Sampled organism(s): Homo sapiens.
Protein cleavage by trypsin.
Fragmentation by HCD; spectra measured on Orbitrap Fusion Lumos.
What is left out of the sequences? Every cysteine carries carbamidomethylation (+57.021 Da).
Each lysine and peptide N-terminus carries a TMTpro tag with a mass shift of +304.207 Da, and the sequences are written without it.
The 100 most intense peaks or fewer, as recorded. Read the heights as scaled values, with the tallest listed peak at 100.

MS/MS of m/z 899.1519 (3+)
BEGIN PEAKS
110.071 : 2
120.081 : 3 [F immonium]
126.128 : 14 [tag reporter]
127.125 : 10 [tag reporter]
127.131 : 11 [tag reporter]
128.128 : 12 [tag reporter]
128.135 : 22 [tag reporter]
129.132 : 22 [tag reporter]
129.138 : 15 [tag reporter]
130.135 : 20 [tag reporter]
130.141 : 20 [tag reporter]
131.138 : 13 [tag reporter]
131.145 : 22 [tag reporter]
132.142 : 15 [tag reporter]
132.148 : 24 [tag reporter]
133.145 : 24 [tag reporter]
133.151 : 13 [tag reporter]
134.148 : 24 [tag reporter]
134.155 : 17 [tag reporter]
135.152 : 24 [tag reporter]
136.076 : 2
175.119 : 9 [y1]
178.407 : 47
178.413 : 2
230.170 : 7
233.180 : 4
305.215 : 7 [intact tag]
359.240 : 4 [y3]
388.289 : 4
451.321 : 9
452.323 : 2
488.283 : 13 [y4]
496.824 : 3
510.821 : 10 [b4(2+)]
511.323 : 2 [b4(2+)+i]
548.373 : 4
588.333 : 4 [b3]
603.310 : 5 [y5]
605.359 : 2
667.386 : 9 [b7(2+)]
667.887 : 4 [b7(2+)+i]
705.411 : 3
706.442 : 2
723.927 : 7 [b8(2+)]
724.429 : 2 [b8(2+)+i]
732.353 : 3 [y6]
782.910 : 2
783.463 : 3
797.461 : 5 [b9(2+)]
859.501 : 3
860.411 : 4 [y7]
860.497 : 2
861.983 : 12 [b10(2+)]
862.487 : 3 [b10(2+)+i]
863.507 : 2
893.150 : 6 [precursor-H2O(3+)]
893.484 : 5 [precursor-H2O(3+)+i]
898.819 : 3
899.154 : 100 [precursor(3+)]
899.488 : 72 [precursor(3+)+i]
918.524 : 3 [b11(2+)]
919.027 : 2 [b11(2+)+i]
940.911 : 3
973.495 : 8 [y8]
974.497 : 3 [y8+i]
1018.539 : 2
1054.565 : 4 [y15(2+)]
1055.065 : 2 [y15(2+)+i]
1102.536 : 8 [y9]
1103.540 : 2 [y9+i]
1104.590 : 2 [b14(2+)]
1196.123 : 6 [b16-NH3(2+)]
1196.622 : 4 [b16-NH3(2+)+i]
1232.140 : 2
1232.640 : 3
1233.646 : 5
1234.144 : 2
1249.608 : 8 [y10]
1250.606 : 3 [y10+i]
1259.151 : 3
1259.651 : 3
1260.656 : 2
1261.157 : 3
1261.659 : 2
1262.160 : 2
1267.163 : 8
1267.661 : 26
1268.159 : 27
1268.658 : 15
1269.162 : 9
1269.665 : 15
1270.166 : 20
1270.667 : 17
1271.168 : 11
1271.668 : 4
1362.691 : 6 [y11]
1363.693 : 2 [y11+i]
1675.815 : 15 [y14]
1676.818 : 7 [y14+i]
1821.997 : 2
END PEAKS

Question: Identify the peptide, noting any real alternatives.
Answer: PGEKPSELFELQEDEALR
How sure: very strong, 99%

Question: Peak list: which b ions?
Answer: b3, b4, b7, b8, b9, b10, b11 and b14.